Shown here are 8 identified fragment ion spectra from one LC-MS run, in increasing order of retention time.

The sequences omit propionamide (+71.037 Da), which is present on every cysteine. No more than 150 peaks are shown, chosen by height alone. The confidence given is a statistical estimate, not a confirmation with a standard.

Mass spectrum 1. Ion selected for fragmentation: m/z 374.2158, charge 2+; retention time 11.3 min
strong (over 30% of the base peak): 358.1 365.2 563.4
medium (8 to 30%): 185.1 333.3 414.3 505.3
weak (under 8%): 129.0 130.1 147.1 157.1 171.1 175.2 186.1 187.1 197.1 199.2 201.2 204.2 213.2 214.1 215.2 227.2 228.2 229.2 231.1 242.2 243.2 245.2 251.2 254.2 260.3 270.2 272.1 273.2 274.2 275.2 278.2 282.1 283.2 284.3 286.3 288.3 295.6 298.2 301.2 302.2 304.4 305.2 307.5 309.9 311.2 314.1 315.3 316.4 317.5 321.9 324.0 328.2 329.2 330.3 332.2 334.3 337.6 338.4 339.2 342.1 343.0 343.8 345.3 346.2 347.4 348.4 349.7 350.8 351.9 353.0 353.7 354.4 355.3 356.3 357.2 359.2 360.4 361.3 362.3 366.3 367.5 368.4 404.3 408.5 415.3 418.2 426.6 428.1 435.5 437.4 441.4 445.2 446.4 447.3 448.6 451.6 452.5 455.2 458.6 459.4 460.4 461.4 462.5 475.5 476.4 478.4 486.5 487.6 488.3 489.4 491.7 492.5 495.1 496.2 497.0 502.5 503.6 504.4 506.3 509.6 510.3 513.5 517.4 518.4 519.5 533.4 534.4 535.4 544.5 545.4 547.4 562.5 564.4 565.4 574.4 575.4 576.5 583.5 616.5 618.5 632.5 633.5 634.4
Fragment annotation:
y3: 333.3
y5: 563.4
y6: 634.4
b2: 185.1
b4: 415.3
a2: 157.1
prec-H2O^2+: 365.2
y5 13C: 564.4
Sequence: LATESVK (0.90)
Monoisotopic mass: 746.4174 Da; Bonds covered: 3 of 6; Measured neutral mass: 746.417 Da

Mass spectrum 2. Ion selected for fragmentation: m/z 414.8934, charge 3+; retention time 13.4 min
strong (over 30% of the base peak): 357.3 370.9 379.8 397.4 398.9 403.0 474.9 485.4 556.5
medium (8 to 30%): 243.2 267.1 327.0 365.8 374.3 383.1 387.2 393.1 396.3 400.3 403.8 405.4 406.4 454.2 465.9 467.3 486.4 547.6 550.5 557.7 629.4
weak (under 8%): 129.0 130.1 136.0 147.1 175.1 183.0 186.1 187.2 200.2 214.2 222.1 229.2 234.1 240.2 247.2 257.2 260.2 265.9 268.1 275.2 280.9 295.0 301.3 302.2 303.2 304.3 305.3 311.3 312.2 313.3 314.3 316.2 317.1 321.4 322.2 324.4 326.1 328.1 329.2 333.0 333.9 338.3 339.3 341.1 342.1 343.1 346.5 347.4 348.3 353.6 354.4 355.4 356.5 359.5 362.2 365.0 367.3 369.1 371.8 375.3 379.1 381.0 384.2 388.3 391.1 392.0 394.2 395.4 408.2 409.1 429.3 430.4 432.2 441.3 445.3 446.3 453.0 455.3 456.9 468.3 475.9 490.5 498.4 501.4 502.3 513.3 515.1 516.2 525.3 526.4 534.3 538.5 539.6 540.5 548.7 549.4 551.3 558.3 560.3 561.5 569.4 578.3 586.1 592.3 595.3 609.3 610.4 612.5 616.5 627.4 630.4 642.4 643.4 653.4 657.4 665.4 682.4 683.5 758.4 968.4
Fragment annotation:
y1: 147.1
y2: 275.2
y4: 485.4
y4^2+: 243.2
y6: 683.5
y7^2+: 406.4
y8^2+: 474.9
y9^2+: 556.5
b2: 295.0
b3: 432.2
b4: 560.3
b6: 758.4
b6^2+: 379.8
y4-H2O: 467.3
y7-H2O^2+: 397.4
y8-H2O^2+: 465.9
y9-H2O^2+: 547.6
b6-H2O^2+: 370.9
a2: 267.1
y4 13C: 486.4
Sequence: MYHQPTPLKK (0.99)
Monoisotopic mass: 1241.6591 Da; Bonds covered: 7 of 9; Measured neutral mass: 1241.658 Da

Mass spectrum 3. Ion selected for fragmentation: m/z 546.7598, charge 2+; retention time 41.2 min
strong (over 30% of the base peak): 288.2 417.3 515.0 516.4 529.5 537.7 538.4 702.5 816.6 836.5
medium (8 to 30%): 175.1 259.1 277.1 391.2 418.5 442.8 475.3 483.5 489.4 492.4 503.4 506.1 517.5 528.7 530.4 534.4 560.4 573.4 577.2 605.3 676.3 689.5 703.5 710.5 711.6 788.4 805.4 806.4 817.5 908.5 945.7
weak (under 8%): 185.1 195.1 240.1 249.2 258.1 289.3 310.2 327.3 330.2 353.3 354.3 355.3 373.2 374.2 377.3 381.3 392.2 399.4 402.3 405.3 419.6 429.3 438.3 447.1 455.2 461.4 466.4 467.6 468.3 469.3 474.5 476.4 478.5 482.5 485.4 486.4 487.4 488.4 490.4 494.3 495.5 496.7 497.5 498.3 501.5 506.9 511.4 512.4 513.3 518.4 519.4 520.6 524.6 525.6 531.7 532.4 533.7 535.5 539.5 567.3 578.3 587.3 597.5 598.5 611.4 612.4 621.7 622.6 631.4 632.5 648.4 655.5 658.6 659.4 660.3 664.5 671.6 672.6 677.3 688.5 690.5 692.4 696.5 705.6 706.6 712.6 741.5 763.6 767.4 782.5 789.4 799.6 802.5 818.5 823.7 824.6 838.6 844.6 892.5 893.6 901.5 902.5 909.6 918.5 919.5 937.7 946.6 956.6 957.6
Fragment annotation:
y1: 175.1
y2: 288.2
y3: 417.3
y4: 516.4
y5: 702.5
y6: 816.6
b2: 277.1
b3: 391.2
b4: 577.2
b5: 676.3
b6: 805.4
b7: 918.5
y4-H2O: 498.3
b2-H2O: 259.1
b3-H2O: 373.2
b6-NH3: 788.4
a2: 249.2
prec-H2O^2+: 537.7
b3 13C: 392.2
y3 13C: 418.5
y4 13C: 517.5
b4 13C: 578.3
b5 13C: 677.3
y5 13C: 703.5
b6-NH3 13C: 789.4
y6 13C: 817.5
Sequence: M(ox)ENWVELR (0.99)
Monoisotopic mass: 1091.5070 Da; Bonds covered: 6 of 7; Measured neutral mass: 1091.505 Da

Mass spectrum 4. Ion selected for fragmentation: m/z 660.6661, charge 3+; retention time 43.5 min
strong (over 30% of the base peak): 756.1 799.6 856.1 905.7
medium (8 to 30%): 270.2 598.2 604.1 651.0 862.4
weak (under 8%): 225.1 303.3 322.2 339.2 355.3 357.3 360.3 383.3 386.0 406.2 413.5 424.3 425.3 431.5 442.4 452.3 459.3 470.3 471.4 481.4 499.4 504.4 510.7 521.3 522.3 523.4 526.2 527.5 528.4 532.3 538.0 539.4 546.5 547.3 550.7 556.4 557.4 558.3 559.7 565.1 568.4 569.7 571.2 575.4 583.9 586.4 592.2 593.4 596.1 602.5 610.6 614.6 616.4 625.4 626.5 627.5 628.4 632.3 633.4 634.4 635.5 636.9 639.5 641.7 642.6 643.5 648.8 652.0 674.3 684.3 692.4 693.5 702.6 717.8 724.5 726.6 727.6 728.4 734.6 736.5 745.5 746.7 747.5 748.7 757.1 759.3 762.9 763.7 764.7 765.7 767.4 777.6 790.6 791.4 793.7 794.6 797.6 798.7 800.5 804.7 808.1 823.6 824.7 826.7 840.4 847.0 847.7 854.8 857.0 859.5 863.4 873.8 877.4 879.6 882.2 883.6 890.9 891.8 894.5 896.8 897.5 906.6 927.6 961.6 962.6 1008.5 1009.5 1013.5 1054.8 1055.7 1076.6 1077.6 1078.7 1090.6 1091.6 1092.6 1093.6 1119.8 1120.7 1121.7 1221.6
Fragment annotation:
y14^2+: 727.6
y15^2+: 756.1
y16^2+: 799.6
y17^2+: 856.1
y17^3+: 571.2
y18^2+: 905.7
y18^3+: 604.1
b3: 270.2
b4: 383.3
b5: 470.3
b14^2+: 651.0
y17-H2O^2+: 847.0
y18-H2O^3+: 598.2
b14-H2O^2+: 642.6
b5 13C: 471.4
Sequence: GLVLSGSYEIAGGPM(ox)GGDKR (0.90)
Monoisotopic mass: 1978.9782 Da; Bonds covered: 6 of 19; Measured neutral mass: 1978.976 Da

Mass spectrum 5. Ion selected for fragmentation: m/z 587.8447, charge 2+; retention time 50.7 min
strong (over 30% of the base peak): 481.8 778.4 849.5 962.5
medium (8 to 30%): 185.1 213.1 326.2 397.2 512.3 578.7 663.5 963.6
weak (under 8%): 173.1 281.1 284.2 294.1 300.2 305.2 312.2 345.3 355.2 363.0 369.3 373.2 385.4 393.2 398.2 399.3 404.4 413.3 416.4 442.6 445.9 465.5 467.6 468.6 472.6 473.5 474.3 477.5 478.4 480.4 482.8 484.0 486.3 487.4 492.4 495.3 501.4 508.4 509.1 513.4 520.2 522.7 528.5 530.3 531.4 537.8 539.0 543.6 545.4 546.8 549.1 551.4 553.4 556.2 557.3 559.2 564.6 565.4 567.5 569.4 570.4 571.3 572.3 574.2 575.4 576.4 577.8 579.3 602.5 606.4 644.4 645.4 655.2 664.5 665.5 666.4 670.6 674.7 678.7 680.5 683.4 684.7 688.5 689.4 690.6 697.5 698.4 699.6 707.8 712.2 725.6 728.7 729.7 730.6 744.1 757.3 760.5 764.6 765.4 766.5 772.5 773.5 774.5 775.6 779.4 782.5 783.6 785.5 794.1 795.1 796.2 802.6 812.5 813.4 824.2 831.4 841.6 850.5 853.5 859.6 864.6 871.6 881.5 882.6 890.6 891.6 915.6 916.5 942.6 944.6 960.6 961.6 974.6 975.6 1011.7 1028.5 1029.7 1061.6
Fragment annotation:
y2: 294.1
y3: 393.2
y4: 492.4
y6: 663.5
y7: 778.4
y8: 849.5
y9: 962.5
y9^2+: 481.8
y10^2+: 531.4
b2: 213.1
b3: 326.2
b4: 397.2
b5: 512.3
b6: 569.4
b7: 683.4
b8: 782.5
b9: 881.5
b10: 1028.5
y6-H2O: 645.4
y7-H2O: 760.5
b8-NH3: 765.4
a2: 185.1
a4: 369.3
prec-H2O^2+: 578.7
b4 13C: 398.2
b5 13C: 513.4
y6 13C: 664.5
b8-NH3 13C: 766.5
y7 13C: 779.4
b8 13C: 783.6
y8 13C: 850.5
b9 13C: 882.6
y9 13C: 963.6
b10 13C: 1029.7
Sequence: LVIADGNVVFK (0.99)
Monoisotopic mass: 1173.6758 Da; Bonds covered: 10 of 10; Measured neutral mass: 1173.675 Da

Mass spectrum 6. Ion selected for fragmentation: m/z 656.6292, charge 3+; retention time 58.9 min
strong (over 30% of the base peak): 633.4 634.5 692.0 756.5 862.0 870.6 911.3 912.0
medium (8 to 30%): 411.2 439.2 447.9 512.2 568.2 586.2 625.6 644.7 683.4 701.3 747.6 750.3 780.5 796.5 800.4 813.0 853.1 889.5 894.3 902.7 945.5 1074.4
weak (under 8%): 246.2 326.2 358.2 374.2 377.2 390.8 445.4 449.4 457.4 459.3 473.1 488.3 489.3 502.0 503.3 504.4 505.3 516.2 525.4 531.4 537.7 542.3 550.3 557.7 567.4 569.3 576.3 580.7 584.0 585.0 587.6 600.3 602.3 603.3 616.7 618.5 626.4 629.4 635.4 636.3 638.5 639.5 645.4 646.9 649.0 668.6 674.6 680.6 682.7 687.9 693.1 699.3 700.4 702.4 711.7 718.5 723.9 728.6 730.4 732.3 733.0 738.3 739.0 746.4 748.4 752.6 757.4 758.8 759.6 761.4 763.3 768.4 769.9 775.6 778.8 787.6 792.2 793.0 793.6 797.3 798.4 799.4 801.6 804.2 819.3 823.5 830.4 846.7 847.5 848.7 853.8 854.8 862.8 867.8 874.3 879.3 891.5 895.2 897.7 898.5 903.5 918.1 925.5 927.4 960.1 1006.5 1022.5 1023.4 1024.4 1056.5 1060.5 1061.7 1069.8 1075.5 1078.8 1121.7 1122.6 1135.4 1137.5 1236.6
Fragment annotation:
y2: 246.2
y3: 377.2
y4: 505.3
y5: 576.3
y6: 633.4
y7: 780.5
y8: 894.3
y8^2+: 447.9
y9: 1023.4
y9^2+: 512.2
y11^2+: 634.5
y12^2+: 692.0
y13^2+: 756.5
y14^2+: 813.0
y15^2+: 870.6
b4: 457.4
b6: 701.3
b8: 945.5
b9: 1074.4
b14^2+: 796.5
b15^2+: 862.0
b16^2+: 911.3
y11-H2O^2+: 625.6
y13-H2O^2+: 747.6
b5-H2O: 568.2
b15-H2O^2+: 853.1
b16-H2O^2+: 902.7
b4-H2O or y8-NH3^2+: 439.2
b6-H2O or y12-NH3^2+: 683.4
b5-H2O 13C: 569.3
b6 13C: 702.4
y8 13C: 895.2
y9 13C: 1024.4
b9 13C: 1075.5
Sequence: EVDLEDPFENM(ox)GAQMVK (0.99)
Monoisotopic mass: 1966.8652 Da; Bonds covered: 14 of 16; Measured neutral mass: 1966.866 Da

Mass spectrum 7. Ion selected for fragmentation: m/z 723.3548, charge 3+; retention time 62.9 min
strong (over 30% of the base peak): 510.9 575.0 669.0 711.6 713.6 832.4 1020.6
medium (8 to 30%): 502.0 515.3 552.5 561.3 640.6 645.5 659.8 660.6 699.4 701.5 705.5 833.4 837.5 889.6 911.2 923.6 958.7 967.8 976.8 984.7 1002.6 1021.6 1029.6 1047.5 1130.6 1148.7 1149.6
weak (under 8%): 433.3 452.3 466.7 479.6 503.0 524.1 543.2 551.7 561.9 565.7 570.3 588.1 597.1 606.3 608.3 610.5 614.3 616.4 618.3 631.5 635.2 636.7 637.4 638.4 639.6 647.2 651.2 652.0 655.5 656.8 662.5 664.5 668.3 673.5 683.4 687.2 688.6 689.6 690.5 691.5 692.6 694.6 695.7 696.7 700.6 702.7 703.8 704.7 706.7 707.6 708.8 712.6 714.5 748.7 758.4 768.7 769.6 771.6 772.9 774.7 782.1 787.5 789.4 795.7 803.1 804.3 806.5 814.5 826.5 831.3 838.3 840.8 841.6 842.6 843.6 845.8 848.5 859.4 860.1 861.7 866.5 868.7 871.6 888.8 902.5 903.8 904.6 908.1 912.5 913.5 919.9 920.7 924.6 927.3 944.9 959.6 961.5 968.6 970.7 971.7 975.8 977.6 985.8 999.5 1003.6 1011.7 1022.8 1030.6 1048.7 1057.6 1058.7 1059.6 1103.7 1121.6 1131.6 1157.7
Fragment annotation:
y4: 433.3
y6: 662.5
y8: 866.5
y9: 923.6
y10: 1020.6
y10^2+: 510.9
y11: 1121.6
y13^2+: 640.6
y14^2+: 669.0
y19^2+: 976.8
b5: 606.3
b7: 832.4
b8: 889.6
b10: 1047.5
b11: 1148.7
b11^2+: 575.0
y10-H2O^2+: 502.0
y11-H2O^2+: 552.5
y17-H2O^2+: 837.5
y18-H2O^2+: 911.2
b10-H2O: 1029.6
b10-H2O^2+: 515.3
b11-H2O: 1130.6
y5 or y11^2+: 561.3
y7-H2O or b6-H2O: 701.5
b20-H2O^2+ or y10-H2O: 1002.6
b7 13C: 833.4
y9 13C: 924.6
y10 13C: 1021.6
b10-H2O 13C: 1030.6
b10 13C: 1048.7
b11-H2O 13C: 1131.6
b11 13C: 1149.6
Sequence: SEIM(ox)ELLGSATPGFGTQAQSK (0.99)
Monoisotopic mass: 2167.0467 Da; Bonds covered: 10 of 20; Measured neutral mass: 2167.043 Da

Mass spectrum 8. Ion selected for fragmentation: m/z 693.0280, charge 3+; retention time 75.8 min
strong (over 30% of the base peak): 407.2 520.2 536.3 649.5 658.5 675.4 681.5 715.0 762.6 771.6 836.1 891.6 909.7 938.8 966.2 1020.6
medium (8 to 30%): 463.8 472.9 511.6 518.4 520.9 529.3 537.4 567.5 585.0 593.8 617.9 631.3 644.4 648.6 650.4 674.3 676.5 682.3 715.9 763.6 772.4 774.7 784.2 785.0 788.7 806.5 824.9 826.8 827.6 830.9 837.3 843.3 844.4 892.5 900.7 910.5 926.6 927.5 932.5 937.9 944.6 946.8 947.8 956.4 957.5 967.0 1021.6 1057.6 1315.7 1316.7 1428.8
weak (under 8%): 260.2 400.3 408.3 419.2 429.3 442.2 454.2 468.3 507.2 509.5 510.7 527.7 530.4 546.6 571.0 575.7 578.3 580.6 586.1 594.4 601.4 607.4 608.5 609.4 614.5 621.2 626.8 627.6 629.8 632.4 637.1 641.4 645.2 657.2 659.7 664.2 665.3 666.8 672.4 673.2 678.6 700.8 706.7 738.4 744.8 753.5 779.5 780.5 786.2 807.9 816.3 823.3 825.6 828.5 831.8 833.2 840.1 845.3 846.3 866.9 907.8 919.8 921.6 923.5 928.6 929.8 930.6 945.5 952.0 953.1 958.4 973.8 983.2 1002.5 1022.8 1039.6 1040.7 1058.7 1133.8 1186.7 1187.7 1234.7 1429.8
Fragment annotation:
y2: 260.2
y3: 407.2
y4: 536.3
y5: 649.5
y6: 762.6
y7: 891.6
y8: 1020.6
y9: 1133.8
y9^2+: 567.5
y10: 1234.7
y10^2+: 617.9
y13^2+: 774.7
y14^2+: 824.9
b4: 429.3
b6: 644.4
b9: 944.6
b9^2+: 472.9
b10: 1057.6
b10^2+: 529.3
b11: 1186.7
b11^2+: 593.8
b12: 1315.7
b12^2+: 658.5
b13: 1428.8
b13^2+: 715.0
b14^2+: 771.6
b15^2+: 836.1
b16^2+: 909.7
b17^2+: 966.2
y4-H2O: 518.4
b9-H2O^2+: 463.8
b10-H2O: 1039.6
b11-H2O^2+: 585.0
b16-H2O^2+: 900.7
y3 13C: 408.3
y4 13C: 537.4
y5 13C: 650.4
y6 13C: 763.6
y7 13C: 892.5
b9 13C: 945.5
y8 13C: 1021.6
b10-H2O 13C: 1040.7
b10 13C: 1058.7
b11 13C: 1187.7
b12 13C: 1316.7
b13 13C: 1429.8
Sequence: IADETNAQTIEELLEFLK (0.99)
Monoisotopic mass: 2076.0627 Da; Bonds covered: 13 of 17; Measured neutral mass: 2076.062 Da

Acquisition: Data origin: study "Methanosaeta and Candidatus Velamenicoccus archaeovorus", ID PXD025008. Metaproteomics of a methanogenic limonene-degrading enrichment culture containing Methanosaeta and the Omnitrophica (OP3) epibiont Candidatus Velamenicoccus archaeovorus, to study its predatory metabolism. Two replicate cultures were split by differential centrifugation into three cell fractions (10kS cells, 100S aggregates, 100S cells), each separated by SDS-PAGE into 10 gel slices. Recorded for this sample: run type: fraction series; organism: Methanosaeta and Candidatus Velamenicoccus archaeovorus (enrichment culture); material: cells; medium: methanogenic medium with limonene as carbon source; extract: 10 000 S pellet (10kS cells); fraction: gel slice 04. Protein digestion was performed with trypsin. Mass spectrometer: LTQ Orbitrap Velos. Fragmentation method: CID. Fragment m/z values are accurate only to about 0.5.